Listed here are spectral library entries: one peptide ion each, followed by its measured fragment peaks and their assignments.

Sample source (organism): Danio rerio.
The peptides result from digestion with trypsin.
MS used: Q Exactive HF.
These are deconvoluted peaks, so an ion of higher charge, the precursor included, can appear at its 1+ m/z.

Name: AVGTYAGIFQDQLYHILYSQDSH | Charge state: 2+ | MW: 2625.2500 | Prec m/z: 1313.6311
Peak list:
    ion 186.076: 16
    ion 204.087: 61
    ion 225.099: 7 <y(2)-H2O>
    ion 243.110: 22 <y(2)>
    ion 256.084: 8
    ion 274.092: 41
    ion 292.104: 15
    ion 311.172: 7 <b(4)-H2O>
    ion 358.136: 9 <y(3)>
    ion 366.139: 17
    ion 474.237: 7 <b(5)-H2O>
    ion 545.276: 7 <b(6)-H2O>
    ion 573.227: 42 <y(5)>
    ion 602.295: 12 <b(7)-H2O>
    ion 715.372: 9 <b(8)-H2O>
    ion 736.289: 26 <y(6)>
    ion 849.369: 36 <y(7)>
    ion 962.461: 18 <y(8)>
    ion 1032.497: 7 <y(17)^2+>
    ion 1099.519: 29 <y(9)>
    ion 1158.594: 10
    ion 1229.086: 7
    ion 1262.585: 22 <y(10)>
    ion 1304.600: 8
    ion 1375.664: 8 <y(11)>
    ion 1376.641: 15
    ion 1619.756: 8
    ion 1665.800: 8
    ion 1729.766: 8 <y(14)-NH3>
    ion 1730.801: 7
    ion 1777.876: 9 <b(16)>
    ion 1890.973: 14 <b(17)>
    ion 1893.893: 30 <y(15)>
    ion 1894.854: 31
    ion 2054.999: 8
    ion 2063.957: 18 <y(17)>
    ion 2065.975: 7
    ion 2136.007: 9
    ion 2385.129: 9
    ion 2626.280: 100
Confidence: confident

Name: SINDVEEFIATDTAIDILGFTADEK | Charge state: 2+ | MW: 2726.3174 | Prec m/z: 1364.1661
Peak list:
    ion 201.123: 8 <b(2)>
    ion 204.088: 14
    ion 230.077: 17 <int. ND>
    ion 276.155: 16 <y(2)>
    ion 329.146: 15 <int. NDV>
    ion 391.188: 9 <y(3)>
    ion 430.195: 19 <b(4)>
    ion 462.221: 20 <y(4)>
    ion 501.265: 9
    ion 511.253: 9 <b(5)-H2O>
    ion 563.264: 54 <y(5)>
    ion 640.293: 10 <b(6)-H2O>
    ion 710.334: 23 <y(6)>
    ion 767.357: 100 <y(7)>
    ion 769.343: 33 <b(7)-H2O>
    ion 787.356: 12 <b(7)>
    ion 880.440: 67 <y(8)>
    ion 916.404: 16 <b(8)-H2O>
    ion 918.409: 8
    ion 934.417: 20 <b(8)>
    ion 993.523: 27 <y(9)>
    ion 1029.480: 8 <b(9)-H2O>
    ion 1108.560: 35 <y(10)>
    ion 1109.535: 28
    ion 1127.580: 15
    ion 1221.616: 28 <y(11)>
    ion 1292.660: 21 <y(12)>
    ion 1393.725: 15 <y(13)>
    ion 1394.716: 26
    ion 1508.742: 45 <y(14)>
    ion 1609.780: 25 <y(15)>
    ion 1610.798: 63
    ion 1663.813: 7 <y(16)-NH3>
    ion 1680.805: 32 <y(16)>
    ion 1681.848: 74
    ion 1794.899: 17
    ion 1795.879: 17
    ion 1942.973: 8 <b(18)-H2O>
    ion 2201.073: 9
    ion 2343.974: 8
Confidence: confident